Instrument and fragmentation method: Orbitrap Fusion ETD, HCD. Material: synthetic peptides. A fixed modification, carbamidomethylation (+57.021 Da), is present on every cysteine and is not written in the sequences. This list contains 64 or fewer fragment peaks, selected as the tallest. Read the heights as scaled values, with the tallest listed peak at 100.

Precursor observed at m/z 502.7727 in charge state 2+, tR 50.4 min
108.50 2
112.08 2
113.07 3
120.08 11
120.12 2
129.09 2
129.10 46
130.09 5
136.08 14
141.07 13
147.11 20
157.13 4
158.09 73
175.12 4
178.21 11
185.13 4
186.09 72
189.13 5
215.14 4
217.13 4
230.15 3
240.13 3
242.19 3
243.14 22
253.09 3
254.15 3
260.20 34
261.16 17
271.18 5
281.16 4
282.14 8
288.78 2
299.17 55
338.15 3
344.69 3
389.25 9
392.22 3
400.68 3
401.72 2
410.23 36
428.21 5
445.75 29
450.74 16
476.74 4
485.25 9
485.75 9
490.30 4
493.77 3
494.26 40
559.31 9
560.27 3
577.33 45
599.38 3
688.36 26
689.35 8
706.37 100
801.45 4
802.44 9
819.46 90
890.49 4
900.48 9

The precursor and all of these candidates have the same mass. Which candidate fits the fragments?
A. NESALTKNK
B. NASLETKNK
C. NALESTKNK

Candidate C: NALESTKNK.

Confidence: very strong
Fragment annotation:
129.10: y1-H2O
130.09: y1-NH3
147.11: y1
157.13: internal AL-CO
158.09: a2
185.13: internal AL
186.09: b2
215.14: internal LE-CO
230.15: internal TK
243.14: internal LE
261.16: y2
271.18: a3
281.16: b3-H2O
282.14: b3-NH3
299.17: b3
344.69: y6-H2O++
389.25: y3
401.72: y7-NH3++
410.23: y7++
428.21: b4
445.75: y8++
490.30: y4
493.77: parent-H2O++
494.26: parent-NH3++
559.31: y5-H2O
577.33: y5
688.36: y6-H2O
689.35: y6-NH3
706.37: y6
801.45: y7-H2O
802.44: y7-NH3
819.46: y7
890.49: y8